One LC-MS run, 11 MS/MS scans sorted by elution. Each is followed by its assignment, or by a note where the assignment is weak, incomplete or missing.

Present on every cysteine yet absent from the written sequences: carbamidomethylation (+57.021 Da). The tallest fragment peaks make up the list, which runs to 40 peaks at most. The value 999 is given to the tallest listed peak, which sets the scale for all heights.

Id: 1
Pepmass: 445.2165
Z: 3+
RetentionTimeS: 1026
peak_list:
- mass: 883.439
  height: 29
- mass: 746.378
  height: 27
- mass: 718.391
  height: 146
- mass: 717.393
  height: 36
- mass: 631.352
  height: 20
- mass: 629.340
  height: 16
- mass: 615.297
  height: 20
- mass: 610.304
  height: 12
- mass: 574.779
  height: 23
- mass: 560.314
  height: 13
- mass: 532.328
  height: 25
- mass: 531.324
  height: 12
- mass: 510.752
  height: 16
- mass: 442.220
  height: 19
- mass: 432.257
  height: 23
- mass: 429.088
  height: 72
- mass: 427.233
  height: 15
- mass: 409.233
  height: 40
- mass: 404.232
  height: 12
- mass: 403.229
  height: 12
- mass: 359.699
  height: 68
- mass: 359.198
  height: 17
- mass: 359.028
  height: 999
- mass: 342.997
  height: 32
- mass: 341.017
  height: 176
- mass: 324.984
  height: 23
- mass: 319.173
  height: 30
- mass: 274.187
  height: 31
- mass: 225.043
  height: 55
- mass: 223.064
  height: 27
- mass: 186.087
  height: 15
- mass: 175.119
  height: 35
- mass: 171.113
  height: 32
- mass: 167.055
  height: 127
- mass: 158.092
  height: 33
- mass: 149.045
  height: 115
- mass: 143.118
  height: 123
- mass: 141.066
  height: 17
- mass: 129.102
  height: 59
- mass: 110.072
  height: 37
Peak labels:
110.072 imm(H)
175.119 y1
158.092 a2
319.173 y3
883.439 y8
746.378 y7
574.779 y11++
432.257 y4
631.352 y6
442.220 y8++
510.752 y9++
186.087 b2
560.314 y5
610.304 y12++
Peptide: NAGAHHDAQLSGR
Confidence: high, 90%
Other contenders: none found
Calculated mass: 1332.6283 Da
Error: -0.5 ppm
Protein match: Isoform 2 of Band 4.1-like protein 5 (Epb41l5, Q8BGS1-2)

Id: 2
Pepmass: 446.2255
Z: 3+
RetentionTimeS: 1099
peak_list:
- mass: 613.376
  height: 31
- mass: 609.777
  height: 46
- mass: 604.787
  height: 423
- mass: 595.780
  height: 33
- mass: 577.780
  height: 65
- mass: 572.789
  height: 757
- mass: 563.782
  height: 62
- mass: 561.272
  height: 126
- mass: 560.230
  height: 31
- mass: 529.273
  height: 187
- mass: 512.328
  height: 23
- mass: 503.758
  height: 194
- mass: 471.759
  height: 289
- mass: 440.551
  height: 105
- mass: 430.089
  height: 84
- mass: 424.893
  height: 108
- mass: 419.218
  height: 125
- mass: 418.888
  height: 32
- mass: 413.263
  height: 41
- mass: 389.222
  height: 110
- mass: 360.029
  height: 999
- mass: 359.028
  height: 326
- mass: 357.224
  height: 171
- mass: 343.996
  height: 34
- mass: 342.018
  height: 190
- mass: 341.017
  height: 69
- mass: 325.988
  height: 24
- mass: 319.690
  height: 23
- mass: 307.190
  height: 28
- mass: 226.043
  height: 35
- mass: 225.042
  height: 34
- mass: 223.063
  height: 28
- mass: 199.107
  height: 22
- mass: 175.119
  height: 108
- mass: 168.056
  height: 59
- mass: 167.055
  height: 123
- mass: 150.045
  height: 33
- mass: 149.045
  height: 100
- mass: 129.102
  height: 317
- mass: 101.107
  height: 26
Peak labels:
572.789 y11-CH4SO++
604.787 y11++
471.759 y9-CH4SO++
503.758 y9++
529.273 y10-CH4SO++
357.224 y6-CH4SO++
561.272 y10++
389.222 y6++
424.893 parent-CH4SO+++
175.119 y1
440.551 parent-NH3+++
413.263 y3-NH3
595.780 y11-H2O++
613.376 y5-NH3
560.230 b6
307.190 y5-NH3++
101.107 a1
512.328 y4-NH3
199.107 b2-NH3
Peptide: KSDGGDM(ox)TVVRR
Confidence: high, 90%
Other contenders: none found
Calculated mass: 1335.6565 Da
Error: -1.4 ppm
Protein match: Low-density lipoprotein receptor-related protein 2 (Lrp2, A2ARV4)

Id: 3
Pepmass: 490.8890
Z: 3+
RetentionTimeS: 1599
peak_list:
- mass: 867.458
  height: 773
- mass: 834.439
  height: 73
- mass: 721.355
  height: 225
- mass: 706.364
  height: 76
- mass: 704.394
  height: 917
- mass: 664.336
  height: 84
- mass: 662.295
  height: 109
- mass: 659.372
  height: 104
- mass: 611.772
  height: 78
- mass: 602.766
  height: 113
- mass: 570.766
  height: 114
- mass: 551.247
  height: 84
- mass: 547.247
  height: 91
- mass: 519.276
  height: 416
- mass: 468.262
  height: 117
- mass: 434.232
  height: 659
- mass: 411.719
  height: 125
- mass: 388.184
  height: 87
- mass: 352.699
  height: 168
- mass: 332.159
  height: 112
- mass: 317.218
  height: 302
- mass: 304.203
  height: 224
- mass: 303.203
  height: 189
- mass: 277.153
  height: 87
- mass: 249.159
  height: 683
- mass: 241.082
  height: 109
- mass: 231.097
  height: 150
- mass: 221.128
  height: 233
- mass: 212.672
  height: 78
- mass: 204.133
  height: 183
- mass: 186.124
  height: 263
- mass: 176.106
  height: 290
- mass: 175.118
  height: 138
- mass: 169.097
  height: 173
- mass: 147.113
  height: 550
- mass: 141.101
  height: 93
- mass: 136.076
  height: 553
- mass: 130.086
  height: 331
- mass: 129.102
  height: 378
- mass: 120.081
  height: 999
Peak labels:
120.081 imm(F)
221.128 a2
175.118 y1
602.766 y9-H2O++
662.295 y10++
547.247 y8++
611.772 y9++
706.364 y5
Peptide: FTEEEEQQM(ox)KR
Confidence: very high, 99%
Other contenders: none found
Calculated mass: 1469.6457 Da
Error: -0.3 ppm
Protein match: Proline dehydrogenase 1, mitochondrial (Prodh, Q9WU79)

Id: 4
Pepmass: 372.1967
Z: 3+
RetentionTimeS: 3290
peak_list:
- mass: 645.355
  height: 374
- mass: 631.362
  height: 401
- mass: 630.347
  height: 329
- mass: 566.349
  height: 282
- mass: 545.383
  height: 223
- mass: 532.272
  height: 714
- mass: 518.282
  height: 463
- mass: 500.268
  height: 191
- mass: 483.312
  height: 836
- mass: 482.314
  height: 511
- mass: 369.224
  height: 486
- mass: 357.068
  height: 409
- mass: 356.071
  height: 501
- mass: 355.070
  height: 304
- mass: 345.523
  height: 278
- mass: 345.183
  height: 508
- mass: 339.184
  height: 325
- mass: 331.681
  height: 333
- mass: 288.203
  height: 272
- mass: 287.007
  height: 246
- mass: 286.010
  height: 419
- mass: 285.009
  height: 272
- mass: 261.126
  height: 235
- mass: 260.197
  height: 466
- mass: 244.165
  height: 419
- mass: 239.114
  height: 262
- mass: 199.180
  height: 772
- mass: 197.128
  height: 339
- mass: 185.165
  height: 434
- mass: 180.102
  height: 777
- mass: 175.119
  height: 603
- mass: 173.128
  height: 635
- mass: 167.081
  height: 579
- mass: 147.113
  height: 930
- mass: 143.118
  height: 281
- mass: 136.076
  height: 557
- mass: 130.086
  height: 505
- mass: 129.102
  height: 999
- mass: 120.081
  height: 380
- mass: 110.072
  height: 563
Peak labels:
129.102 y1-H2O
147.113 y1
110.072 imm(H)
130.086 y1-NH3
244.165 y2
Peptide: QMM(ox)LIHTPK
Confidence: moderate, 65%
Other contenders: QM(ox)MLIHTPK (very low, 25%)
Too few site-determining ions to place the modification firmly.

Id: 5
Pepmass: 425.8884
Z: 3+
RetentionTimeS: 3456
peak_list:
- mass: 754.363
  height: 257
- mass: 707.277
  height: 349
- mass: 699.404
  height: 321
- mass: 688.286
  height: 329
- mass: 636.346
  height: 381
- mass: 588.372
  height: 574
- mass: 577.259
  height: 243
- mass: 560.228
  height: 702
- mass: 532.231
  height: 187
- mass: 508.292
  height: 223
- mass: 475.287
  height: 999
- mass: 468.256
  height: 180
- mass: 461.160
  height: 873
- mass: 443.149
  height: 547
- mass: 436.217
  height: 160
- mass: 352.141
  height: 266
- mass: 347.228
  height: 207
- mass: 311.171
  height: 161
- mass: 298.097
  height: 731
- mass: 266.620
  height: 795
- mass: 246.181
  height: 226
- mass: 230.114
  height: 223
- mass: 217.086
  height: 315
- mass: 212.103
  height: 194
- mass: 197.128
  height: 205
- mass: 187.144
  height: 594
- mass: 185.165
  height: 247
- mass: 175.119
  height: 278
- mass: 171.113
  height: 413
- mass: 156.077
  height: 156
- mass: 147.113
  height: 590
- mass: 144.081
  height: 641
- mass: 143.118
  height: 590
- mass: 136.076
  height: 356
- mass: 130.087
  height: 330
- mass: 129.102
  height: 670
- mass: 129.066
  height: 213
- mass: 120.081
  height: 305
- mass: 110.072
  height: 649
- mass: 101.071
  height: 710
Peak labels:
475.287 y5
461.160 b3
298.097 b2
101.071 imm(Q)
560.228 b4
129.102 y1-H2O
110.072 imm(H)
143.118 internal-LG-CO
147.113 y1
588.372 y6
443.149 b3-H2O
171.113 internal-LG
136.076 imm(Y)
130.087 y1-NH3
688.286 b5
699.404 y7-NH3
246.181 y2
230.114 internal-GAT
129.066 internal-GA
347.228 y3
212.103 internal-GAT-H2O
532.231 a4
Peptide: HCYVQLGATVK
Confidence: very high, 99%
Other contenders: none found
Calculated mass: 1274.6441 Da
Error: -0.6 ppm
Protein match: Unconventional myosin-VIIb (Myo7b, Q99MZ6)

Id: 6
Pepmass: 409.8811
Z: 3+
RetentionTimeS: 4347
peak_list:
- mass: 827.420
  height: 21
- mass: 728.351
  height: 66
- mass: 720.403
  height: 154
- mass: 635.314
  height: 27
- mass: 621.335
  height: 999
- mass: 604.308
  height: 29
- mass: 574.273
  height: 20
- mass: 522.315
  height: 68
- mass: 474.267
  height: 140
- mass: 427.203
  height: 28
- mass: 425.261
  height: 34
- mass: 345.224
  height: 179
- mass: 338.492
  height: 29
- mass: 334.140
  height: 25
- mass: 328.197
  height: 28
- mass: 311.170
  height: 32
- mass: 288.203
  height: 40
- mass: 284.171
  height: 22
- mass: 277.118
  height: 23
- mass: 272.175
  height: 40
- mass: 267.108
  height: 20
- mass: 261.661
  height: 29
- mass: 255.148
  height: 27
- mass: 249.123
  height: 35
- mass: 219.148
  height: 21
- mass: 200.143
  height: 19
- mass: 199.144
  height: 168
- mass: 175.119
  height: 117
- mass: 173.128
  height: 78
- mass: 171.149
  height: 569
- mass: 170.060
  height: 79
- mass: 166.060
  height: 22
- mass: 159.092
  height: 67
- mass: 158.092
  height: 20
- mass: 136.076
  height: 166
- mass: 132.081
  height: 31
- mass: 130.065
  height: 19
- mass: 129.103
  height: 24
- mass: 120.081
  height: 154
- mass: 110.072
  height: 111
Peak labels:
110.072 imm(H)
159.092 imm(W)
728.351 y6
272.175 a2
129.103 y1-H2O
284.171 y2
827.420 y7
Peptide: WITVGNCLHK
Confidence: high, 90%
Other contenders: none found
Calculated mass: 1226.6230 Da
Error: -1.3 ppm
Protein match: Transmembrane protein 11, mitochondrial (Tmem11, Q8BK08)

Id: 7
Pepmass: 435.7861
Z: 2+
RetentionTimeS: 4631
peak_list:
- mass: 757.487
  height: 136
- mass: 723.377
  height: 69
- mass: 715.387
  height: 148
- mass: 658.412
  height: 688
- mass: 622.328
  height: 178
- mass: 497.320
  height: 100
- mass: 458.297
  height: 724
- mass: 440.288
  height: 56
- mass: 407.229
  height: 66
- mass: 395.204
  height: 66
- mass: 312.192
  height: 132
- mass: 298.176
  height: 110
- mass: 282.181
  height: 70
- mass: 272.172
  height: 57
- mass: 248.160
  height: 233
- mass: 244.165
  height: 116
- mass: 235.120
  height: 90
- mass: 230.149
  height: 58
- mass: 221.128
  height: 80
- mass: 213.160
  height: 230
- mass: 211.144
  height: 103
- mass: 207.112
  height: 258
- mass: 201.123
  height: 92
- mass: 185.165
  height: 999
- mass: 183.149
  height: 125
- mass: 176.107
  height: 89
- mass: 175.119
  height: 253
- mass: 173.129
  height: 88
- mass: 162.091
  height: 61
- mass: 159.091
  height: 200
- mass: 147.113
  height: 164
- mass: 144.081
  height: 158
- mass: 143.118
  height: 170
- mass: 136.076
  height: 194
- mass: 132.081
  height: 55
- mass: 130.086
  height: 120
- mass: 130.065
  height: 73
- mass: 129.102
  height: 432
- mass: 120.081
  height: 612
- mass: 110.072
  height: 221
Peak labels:
185.165 a2
458.297 y4
658.412 y6
129.102 y1-H2O
248.160 y2
213.160 b2
147.113 y1
757.487 y7
312.192 internal-PIT
183.149 internal-LP-CO
130.086 y1-NH3
298.176 internal-SLP
211.144 internal-LP
201.123 internal-SL
173.129 internal-SL-CO
282.181 b3-H2O
230.149 y2-H2O
440.288 y4-H2O
Peptide: LVSLPITK
Confidence: very high, 99%
Other contenders: none found
Calculated mass: 869.5586 Da
Error: -1.1 ppm

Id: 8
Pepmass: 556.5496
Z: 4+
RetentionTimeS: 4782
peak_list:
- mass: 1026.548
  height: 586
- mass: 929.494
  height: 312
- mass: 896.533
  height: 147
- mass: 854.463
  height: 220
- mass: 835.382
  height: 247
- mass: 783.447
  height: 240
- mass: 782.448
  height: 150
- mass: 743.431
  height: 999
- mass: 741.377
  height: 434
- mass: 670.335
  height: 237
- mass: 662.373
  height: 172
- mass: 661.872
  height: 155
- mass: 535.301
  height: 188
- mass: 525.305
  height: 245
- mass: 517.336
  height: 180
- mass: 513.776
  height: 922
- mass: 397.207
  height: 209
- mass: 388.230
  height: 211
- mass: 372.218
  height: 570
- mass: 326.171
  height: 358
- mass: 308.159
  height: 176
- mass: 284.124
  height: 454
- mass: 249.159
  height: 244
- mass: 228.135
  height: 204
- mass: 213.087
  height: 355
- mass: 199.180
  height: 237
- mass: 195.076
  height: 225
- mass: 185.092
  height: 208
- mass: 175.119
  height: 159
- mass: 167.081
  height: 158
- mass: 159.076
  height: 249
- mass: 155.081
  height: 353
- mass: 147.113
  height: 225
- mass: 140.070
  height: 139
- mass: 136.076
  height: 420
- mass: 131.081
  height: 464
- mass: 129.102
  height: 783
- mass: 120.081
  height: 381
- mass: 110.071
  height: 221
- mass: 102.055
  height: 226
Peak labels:
743.431 y6
513.776 y9++
129.102 y1-H2O
1026.548 y9
372.218 y6++
284.124 internal-PGE
326.171 b3-H2O
213.087 b2-H2O
929.494 y8
102.055 a1
147.113 y1
854.463 y7-H2O
397.207 internal-PDLA
517.336 y4
Peptide: ETLISEKPDLAPGEPELKEK
Confidence: high, 90%
Other contenders: none found
Calculated mass: 2222.1682 Da
Error: +0.5 ppm
Protein match: Organic solute transporter subunit beta (Slc51b, Q80WK2)

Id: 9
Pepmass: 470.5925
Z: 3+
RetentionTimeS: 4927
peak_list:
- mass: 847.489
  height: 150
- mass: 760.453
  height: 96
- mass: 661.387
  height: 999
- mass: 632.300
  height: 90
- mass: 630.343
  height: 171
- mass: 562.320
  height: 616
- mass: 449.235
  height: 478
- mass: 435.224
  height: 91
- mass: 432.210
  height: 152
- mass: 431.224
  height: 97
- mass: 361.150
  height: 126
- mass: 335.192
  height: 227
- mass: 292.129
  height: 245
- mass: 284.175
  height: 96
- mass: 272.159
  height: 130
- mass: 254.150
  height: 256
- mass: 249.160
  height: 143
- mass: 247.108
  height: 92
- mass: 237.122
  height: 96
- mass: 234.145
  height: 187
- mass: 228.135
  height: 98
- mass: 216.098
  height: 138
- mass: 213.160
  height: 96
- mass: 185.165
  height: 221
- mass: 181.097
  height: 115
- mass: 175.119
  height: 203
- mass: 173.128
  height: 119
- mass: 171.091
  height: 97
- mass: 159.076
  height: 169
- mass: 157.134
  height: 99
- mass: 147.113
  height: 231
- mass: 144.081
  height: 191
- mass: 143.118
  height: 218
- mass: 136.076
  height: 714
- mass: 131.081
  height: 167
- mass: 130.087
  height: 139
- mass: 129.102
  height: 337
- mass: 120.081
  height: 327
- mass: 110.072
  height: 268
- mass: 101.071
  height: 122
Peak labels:
661.387 y6
136.076 imm(Y)
562.320 y5
449.235 y4
129.102 y1-H2O
254.150 b3-H2O
292.129 internal-YQ
147.113 y1
335.192 y3
185.165 internal-VI-CO
234.145 y2
159.076 b2
131.081 a2
432.210 y4-NH3
847.489 y8
130.087 y1-NH3
216.098 internal-QS
272.159 b3
101.071 imm(Q)
228.135 internal-IN
431.224 y4-H2O
760.453 y7
213.160 internal-VI
435.224 b4
632.300 b6-H2O
Peptide: ASIYQSVVINTSK
Confidence: very high, 99%
Other contenders: none found
Calculated mass: 1408.7562 Da
Error: -0.4 ppm
Protein match: Flavin-containing monooxygenase 5 (Fmo5, P97872)

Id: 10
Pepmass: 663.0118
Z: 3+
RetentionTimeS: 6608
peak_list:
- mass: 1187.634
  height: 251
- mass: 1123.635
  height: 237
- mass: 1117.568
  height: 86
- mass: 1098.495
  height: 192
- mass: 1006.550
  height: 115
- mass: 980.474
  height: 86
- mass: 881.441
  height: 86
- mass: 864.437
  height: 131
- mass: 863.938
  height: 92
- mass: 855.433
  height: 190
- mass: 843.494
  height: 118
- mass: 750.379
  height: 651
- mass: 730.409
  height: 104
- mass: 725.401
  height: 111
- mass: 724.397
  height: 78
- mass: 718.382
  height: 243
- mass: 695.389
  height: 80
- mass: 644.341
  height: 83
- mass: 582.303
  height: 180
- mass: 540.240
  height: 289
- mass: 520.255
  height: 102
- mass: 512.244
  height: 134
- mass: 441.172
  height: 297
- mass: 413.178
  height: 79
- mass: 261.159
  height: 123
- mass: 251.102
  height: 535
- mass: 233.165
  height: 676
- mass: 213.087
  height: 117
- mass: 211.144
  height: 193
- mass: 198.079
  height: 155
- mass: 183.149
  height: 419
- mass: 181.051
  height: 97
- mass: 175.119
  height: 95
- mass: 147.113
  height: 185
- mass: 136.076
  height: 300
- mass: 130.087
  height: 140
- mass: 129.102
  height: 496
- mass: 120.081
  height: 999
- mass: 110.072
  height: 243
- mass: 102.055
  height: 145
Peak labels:
120.081 imm(F)
233.165 a2
129.102 y1-H2O
441.172 internal-SSEH
1187.634 y10
110.072 imm(H)
1123.635 y10-CH4SO
855.433 y15-NH3++
147.113 y1
102.055 imm(E)
130.087 y1-NH3
864.437 y15++ iso1
261.159 b2
863.938 y15++
Peptide: FISSEHVPM(ox)EVIENVIK
Confidence: low, 60%
Other contenders: none found

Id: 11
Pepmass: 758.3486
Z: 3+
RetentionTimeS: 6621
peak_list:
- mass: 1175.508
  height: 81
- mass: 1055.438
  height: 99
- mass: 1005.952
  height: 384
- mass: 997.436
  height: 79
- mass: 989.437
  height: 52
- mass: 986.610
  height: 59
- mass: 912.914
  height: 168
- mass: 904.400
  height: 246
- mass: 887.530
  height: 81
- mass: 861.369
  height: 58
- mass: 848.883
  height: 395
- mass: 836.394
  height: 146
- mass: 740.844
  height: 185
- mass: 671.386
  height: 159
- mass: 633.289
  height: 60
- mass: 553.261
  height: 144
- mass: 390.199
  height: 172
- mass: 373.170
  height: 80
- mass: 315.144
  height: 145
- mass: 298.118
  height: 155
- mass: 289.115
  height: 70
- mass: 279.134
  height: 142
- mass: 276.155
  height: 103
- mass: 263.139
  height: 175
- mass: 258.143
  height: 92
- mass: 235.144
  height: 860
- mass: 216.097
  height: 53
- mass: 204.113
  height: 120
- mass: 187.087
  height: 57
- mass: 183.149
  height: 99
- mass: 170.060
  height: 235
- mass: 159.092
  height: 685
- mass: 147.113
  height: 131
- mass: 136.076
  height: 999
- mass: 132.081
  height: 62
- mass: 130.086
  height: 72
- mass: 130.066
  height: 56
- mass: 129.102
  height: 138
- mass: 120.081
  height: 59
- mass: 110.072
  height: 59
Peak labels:
136.076 imm(Y)
235.144 a2
159.092 imm(W)
848.883 y13++
1005.952 y15++
904.400 y14-NH3++
740.844 y11++
263.139 b2
390.199 y3
912.914 y14++
836.394 y6
315.144 internal-WQ
553.261 y4
129.102 y1-H2O
147.113 y1
276.155 y2
258.143 y2-H2O
373.170 y3-NH3
997.436 y15-NH3++
130.086 y1-NH3
120.081 imm(F)
187.087 y3-NH3++
130.066 y2-NH3++
216.097 internal-QS
Peptide: YVWQSEPFRDEPWYNEK
Confidence: very high, 99%
Other contenders: none found
Calculated mass: 2272.0225 Da
Error: +0.6 ppm

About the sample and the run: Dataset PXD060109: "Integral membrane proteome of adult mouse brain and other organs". The sample is from Mus musculus. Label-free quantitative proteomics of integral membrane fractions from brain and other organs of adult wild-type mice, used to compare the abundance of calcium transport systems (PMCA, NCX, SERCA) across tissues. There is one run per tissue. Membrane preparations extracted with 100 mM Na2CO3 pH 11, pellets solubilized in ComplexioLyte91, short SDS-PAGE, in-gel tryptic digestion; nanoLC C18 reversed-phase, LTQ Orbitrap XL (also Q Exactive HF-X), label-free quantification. Conditions of this sample: genotype: wild type; material: kidney; extract: integral membrane fraction (carbonate-extracted); time: adult. Proteolysis: trypsin.